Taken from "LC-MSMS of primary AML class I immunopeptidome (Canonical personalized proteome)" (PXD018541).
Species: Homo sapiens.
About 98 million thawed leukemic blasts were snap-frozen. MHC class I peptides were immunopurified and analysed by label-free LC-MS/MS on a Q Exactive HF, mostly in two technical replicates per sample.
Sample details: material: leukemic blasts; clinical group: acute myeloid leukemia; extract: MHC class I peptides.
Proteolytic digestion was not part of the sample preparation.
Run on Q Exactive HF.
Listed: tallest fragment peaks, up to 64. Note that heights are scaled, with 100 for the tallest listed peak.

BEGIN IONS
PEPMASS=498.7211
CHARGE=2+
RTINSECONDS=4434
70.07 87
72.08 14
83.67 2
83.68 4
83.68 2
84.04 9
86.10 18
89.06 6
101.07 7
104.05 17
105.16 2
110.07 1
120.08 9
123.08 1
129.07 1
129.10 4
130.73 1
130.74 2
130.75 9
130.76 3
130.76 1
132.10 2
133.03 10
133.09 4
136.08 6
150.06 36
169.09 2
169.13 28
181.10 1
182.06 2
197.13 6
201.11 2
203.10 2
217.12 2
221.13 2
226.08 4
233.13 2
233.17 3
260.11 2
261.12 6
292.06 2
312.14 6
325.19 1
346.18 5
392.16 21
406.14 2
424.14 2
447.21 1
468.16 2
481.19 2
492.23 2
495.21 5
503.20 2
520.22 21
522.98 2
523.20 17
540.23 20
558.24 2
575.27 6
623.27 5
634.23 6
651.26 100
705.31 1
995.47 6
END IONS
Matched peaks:
mz,ion
150.06,y1
346.18,y3
392.16,b3
523.20,b4
651.26,b5
634.23,b5-NH3
201.11,a2
495.21,a4
623.27,a5
169.13,int(PV-CO)
197.13,int(PV)
233.13,int(PY-CO)
260.11,int(MQ)
261.12,int(PY)
325.19,int(QPV)
520.22,int(PYMQ)
70.07,imm(P)
72.08,imm(V)
84.04,imm(Q-NH3)
101.07,imm(Q)
104.05,imm(M)
136.08,imm(Y)
Sequence: MPYMQPVM
Certainty: 90%
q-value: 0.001
Measured neutral mass: 995.428 Da
Order not shown by the fragments: M1-Y3, P6-V7